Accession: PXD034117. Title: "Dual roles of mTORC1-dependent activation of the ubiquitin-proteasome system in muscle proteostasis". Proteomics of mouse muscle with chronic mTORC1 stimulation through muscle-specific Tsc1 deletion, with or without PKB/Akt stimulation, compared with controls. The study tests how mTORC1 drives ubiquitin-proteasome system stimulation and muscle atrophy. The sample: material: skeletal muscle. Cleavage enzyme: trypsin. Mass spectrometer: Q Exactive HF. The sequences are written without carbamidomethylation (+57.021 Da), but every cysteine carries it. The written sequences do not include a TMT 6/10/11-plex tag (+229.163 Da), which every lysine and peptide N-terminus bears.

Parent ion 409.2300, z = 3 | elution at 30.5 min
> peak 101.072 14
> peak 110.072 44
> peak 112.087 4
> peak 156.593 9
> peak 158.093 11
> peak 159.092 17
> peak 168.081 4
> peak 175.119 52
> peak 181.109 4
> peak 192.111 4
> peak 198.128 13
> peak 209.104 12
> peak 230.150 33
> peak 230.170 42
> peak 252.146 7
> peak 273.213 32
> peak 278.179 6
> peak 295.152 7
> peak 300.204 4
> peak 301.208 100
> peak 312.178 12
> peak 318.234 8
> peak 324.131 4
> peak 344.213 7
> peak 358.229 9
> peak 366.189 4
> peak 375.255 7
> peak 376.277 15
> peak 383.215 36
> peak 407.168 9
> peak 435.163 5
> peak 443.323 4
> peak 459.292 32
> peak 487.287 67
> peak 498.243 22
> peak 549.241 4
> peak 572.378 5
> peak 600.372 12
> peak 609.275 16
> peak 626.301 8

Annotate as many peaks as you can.
imm Q 101.072; imm H 110.072; imm R-17 112.087; y2^2 156.593; y1-17 158.093; imm W 159.092; y1 175.119; internal AH-28 181.109; y3^2 192.111; internal AH 209.104; tag ion 230.170; a1 273.213; y2-17 295.152; b1 301.208; y2 312.178; internal DAH 324.131; y3-17 366.189; y3 383.215; a2 459.292; b2 487.287; y4 498.243; a3 572.378; b3 600.372; y5-17 609.275; y5 626.301

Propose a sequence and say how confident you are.
#1 AWLQDAHR (confidence 90%)

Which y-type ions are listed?
y1, y2, y3, y4 and y5.